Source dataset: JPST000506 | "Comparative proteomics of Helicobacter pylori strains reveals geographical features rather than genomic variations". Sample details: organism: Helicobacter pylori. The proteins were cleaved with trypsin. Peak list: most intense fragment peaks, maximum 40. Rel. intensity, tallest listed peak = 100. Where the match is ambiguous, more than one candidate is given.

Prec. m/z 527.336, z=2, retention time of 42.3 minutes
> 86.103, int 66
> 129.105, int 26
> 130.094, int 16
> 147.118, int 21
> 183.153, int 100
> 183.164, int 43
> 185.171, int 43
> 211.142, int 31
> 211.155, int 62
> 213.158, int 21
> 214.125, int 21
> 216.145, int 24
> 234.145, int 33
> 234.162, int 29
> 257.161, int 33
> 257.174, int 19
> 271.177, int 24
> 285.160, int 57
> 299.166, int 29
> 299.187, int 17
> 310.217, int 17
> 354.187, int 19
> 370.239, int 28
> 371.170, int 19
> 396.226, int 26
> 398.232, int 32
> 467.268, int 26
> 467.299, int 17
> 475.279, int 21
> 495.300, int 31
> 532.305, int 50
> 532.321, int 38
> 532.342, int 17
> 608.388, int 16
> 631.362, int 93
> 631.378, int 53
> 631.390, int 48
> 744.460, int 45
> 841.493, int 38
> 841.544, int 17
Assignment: VLPLVGGAISK
Conf.: 99%
Calculated mass: 1052.6594 Da | Share of listed intensity explained: 33% | Measured neutral mass: 1052.657 Da | Residues whose order the peaks leave open: V1-L2, G7-I9
Assigned peaks: 147.118 [y1+], 234.145 [y2+], 475.279 [y5+], 532.305 [y6+], 631.378 [y7+], 744.460 [y8+], 841.493 [y9+], 213.158 [b2+], 310.217 [b3+], 129.105 [y1-H2O+], 185.171 [a2+], 285.160 [int. VGGA], 299.166 [int. GGAI]